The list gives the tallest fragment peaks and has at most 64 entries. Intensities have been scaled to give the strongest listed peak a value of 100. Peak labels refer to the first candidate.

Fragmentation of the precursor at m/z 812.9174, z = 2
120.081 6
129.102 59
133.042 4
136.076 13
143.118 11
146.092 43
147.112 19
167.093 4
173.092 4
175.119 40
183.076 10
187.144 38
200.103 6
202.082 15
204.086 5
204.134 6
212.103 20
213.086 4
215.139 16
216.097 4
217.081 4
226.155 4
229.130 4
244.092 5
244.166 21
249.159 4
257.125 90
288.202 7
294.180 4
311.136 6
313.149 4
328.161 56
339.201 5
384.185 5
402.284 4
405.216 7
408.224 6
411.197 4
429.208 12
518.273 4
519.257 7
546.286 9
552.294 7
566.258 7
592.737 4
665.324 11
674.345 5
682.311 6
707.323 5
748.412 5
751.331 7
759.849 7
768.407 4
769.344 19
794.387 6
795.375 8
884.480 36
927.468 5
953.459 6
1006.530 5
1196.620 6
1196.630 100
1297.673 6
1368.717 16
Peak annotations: 147.11 [y(1)], 244.17 [y(2)], 546.29 [y(5)], 674.35 [y(6)], 884.48 [y(8)], 1196.63 [y(11)], 1297.67 [y(12)], 1368.72 [y(13)], 257.13 [b(2)], 328.16 [b(3)], 429.21 [b(4)], 129.10 [y(1)-H2O], 226.16 [y(2)-H2O], 311.14 [b(3)-NH3], 411.20 [b(4)-H2O], 229.13 [a(2)], 173.09 [internal AT], 200.10 [internal QA], 216.10 [internal SQ], 313.15 [internal PSQ], 339.20 [internal QPL]
Interpretation: (+57.02)-AQATPSQPLQSSQPK
How sure: 75%
Alternatives: nothing close
Neutral mass: 1623.820 Da

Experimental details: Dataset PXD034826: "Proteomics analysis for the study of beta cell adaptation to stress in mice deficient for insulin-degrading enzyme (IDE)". The analysed material came from Mus musculus. Conditions of this sample: strain: NOD; material: pancreatic islets. Proteolytic enzyme: trypsin. Run on timsTOF. Peaks come from MaxQuant's processed lists, in which most multiply charged fragments are given as 1+.